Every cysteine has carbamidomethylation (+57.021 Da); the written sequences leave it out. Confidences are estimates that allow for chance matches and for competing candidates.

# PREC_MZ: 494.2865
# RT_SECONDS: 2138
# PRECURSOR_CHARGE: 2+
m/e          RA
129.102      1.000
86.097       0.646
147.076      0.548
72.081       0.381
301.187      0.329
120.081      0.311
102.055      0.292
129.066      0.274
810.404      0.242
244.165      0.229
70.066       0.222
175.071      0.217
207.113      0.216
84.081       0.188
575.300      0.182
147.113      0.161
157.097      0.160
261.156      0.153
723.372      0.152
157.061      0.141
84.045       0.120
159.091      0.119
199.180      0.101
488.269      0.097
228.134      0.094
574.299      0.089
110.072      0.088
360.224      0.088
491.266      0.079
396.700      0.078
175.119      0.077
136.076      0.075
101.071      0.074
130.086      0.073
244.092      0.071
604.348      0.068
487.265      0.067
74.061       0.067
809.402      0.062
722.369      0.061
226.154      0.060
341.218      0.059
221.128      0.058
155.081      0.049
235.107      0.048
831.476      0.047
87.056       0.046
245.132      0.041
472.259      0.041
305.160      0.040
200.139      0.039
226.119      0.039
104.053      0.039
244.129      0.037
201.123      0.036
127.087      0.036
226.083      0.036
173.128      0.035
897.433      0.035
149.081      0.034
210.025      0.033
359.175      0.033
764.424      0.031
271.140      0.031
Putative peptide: GVGGIIMVNK (0.99)
Modified residues: none | Formula: C43H78N12O12S | Monoisotopic mass: 986.5583 Da | Explained intensity: 39% | Backbone bonds with an ion: 7 of 9 | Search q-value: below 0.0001 | Measured neutral mass: 986.558 Da
Ions assigned: 147.113: y1, 261.156: y2, 360.224: y3, 491.266: y4, 604.348: y5, 831.476: y8, 157.097: b2, 271.140: b4, 130.086: y1-NH3, 244.129: y2-NH3, 129.102: a2, 228.134: internal GGI, 341.218: internal GGII, 72.081: immonium V, 84.081: immonium K-NH3, 86.097: immonium L/I, 87.056: immonium N, 104.053: immonium M

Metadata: The sample was taken from Ovis aries. Experimental condition: strain: hair sheep. The proteins underwent trypsin digestion. Recorded on Q Exactive Plus.